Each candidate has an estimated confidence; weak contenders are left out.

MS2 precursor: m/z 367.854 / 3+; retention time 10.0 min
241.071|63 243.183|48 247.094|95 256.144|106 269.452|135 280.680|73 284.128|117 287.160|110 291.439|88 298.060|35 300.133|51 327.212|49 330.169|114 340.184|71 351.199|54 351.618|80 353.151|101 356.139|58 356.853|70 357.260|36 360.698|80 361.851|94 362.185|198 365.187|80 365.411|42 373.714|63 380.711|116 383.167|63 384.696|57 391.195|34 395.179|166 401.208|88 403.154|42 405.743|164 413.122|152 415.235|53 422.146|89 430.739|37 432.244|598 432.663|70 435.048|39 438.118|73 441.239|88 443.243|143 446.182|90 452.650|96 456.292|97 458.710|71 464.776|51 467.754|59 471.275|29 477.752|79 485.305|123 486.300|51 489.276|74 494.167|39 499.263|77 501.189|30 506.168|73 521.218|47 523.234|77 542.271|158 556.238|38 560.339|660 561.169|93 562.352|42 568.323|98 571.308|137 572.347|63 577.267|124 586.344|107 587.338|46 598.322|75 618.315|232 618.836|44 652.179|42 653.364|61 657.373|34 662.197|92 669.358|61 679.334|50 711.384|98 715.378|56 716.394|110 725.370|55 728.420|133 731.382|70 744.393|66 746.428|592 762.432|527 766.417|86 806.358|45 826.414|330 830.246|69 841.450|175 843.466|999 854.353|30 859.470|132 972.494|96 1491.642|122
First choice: EEPWKREK
Confidence: near certain
Not ruled out: none close
Elemental formula: C49H76N14O15 | Calculated monoisotopic mass: 1100.5615 Da | Bonds covered: 6 of 7 | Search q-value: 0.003 | Residues the ladder does not order: E7-K8
Explained peaks:
y3 432.24
y4 560.34
y4++ 280.68
y5 746.43
y5++ 373.71
y6 843.47
y7 972.49
b3 356.14
b6 826.41
y3-NH3 415.24
y5-H2O 728.42
y5-NH3++ 365.19
y7-H2O++ 477.75
b2-H2O 241.07
prec-H2O+++ 361.85
prec-NH3+++ 362.19
internal WKR 471.28
internal PWKR 568.32

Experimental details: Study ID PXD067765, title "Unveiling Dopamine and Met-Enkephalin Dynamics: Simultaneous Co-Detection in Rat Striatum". The sample was prepared from Rattus norvegicus. Protease digestion: not performed. Instrument of acquisition: timsTOF Pro 2.